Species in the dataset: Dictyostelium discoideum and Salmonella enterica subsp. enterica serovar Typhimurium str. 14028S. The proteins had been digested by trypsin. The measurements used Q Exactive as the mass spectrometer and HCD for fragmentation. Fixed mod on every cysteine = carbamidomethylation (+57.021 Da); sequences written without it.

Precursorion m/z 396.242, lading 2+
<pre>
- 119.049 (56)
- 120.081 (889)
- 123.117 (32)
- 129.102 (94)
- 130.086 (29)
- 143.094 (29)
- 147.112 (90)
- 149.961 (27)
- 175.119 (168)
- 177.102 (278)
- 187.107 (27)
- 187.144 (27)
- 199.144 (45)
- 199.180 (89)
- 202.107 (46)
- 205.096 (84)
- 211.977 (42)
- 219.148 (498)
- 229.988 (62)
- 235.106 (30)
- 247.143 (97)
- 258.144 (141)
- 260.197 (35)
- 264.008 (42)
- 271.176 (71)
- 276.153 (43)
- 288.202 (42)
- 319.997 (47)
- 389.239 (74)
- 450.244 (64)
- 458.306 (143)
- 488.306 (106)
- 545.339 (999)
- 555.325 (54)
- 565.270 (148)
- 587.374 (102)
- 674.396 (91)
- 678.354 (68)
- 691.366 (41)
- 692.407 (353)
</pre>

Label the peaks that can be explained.
175.119 is y1, 288.202 is y2, 458.306 is y4, 545.339 is y5, 692.407 is y6, 247.143 is b2, 271.176 is y2-NH3, 674.396 is y6-H2O, 219.148 is a2, 235.106 is internal FS, 258.144 is internal SGI, 120.081 is imm. F

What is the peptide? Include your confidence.
VFSGIIR
How sure: 0.99